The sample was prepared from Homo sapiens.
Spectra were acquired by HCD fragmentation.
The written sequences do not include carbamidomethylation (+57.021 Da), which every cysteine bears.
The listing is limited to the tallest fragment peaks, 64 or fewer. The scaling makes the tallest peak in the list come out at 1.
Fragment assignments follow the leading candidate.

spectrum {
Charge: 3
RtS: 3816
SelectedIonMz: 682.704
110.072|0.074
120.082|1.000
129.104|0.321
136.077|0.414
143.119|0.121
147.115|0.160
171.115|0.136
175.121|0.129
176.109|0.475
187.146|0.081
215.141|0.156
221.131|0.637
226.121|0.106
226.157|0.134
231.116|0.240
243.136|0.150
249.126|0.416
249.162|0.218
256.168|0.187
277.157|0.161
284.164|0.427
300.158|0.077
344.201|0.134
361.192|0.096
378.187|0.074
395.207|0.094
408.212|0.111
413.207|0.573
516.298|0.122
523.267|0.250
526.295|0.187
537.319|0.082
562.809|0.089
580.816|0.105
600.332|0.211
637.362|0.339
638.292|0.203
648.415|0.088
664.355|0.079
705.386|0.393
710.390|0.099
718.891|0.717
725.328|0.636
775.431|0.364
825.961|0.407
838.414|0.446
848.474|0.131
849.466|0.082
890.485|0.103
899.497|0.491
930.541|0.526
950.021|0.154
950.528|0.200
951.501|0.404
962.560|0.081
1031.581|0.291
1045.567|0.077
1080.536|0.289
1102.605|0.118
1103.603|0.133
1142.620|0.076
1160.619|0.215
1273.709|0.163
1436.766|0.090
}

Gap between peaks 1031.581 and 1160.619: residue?
The residue matching the gap of 129.038 is glutamate (E), residue mass 129.043.

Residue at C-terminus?
K = lysine.

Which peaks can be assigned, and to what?
- 147.115: y1
- 408.212: y4
- 705.386: y7
- 930.541: y9
- 1031.581: y10
- 516.298: y10 2+
- 1160.619: y11
- 580.816: y11 2+
- 1273.709: y12
- 637.362: y12 2+
- 1436.766: y13
- 718.891: y13 2+
- 775.431: y14 2+
- 825.961: y15 2+
- 899.497: y16 2+
- 950.021: y17 2+
- 249.126: b2
- 129.104: y1-H2O
- 1142.620: y11-H2O
- 710.390: y13-NH3 2+
- 890.485: y16-H2O 2+
- 231.116: b2-H2O
- 378.187: b3-H2O
- 221.131: a2
- 187.146: int TL-CO
- 215.141: int TL
- 226.157: int PK
- 243.136: int LE
- 249.162: int LY-CO
- 277.157: int LY
- 120.082: Imm-F
- 136.077: Imm-Y
- 950.528: y17 2+ isotope

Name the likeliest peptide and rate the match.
{"FTFTLYLETPKPSISSSK": "very strong, 99%"}

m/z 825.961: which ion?
m/z 825.961: y15 2+, the last 15 residues (TLYLETPKPSISSSK), charge 2+.